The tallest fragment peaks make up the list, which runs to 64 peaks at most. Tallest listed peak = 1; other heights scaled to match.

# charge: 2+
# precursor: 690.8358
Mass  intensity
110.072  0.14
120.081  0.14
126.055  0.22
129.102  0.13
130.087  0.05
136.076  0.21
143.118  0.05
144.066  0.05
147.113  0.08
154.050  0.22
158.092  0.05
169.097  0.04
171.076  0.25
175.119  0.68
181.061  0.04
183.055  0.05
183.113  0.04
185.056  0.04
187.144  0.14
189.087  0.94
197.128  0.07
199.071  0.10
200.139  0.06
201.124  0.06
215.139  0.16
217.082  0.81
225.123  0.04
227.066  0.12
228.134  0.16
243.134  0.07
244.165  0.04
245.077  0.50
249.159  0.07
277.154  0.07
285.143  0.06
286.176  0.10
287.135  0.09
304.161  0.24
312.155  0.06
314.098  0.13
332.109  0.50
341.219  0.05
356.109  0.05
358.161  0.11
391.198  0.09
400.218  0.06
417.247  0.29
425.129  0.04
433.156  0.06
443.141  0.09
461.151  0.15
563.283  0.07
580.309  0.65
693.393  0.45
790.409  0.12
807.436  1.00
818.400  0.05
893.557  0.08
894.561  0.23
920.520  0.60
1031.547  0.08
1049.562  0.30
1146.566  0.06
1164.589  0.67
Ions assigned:
- 175.119: y_1
- 304.161: y_2
- 417.247: y_3
- 580.309: y_4
- 693.393: y_5
- 807.436: y_6
- 920.520: y_7
- 1049.562: y_8
- 1164.589: y_9
- 217.082: b_2
- 332.109: b_3
- 461.151: b_4
- 158.092: y_1-NH3
- 287.135: y_2-NH3
- 400.218: y_3-NH3
- 563.283: y_4-NH3
- 790.409: y_6-NH3
- 1031.547: y_8-H2O
- 199.071: b_2-H2O
- 314.098: b_3-H2O
- 443.141: b_4-H2O
- 189.087: a_2
- 433.156: a_4
- 200.139: int. LN-CO
- 215.139: int. EL-CO
- 225.123: int. EL-H2O
- 227.066: int. ED-H2O
- 228.134: int. LN
- 243.134: int. EL
- 245.077: int. ED
- 249.159: int. LY-CO
- 277.154: int. LY
- 341.219: int. LNL
- 358.161: int. DEL
- 391.198: int. NLY
- 136.076: Imm-Y
Match: SEDELNLYIER
How sure: confident, 99%
Alternatives: none in contention
Molecular formula: C59H93N15O23
Monoisotopic mass: 1379.6569 Da
Share of listed intensity explained: 79%

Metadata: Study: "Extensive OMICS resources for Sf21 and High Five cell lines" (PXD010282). Species listed for the study: Spodoptera frugiperda and Trichoplusia ni. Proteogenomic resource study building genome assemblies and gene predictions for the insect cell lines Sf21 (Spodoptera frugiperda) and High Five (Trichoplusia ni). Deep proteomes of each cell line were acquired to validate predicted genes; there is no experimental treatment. Conditions of this sample: strain: Sf21; material: cells; extract: tryptic peptides, high pH reversed-phase prefractionated; method: MaxQuant Andromeda peak list, HCD FTMS. Proteolysis: trypsin. These are deconvoluted peaks, so an ion of higher charge, the precursor included, can appear at its 1+ m/z.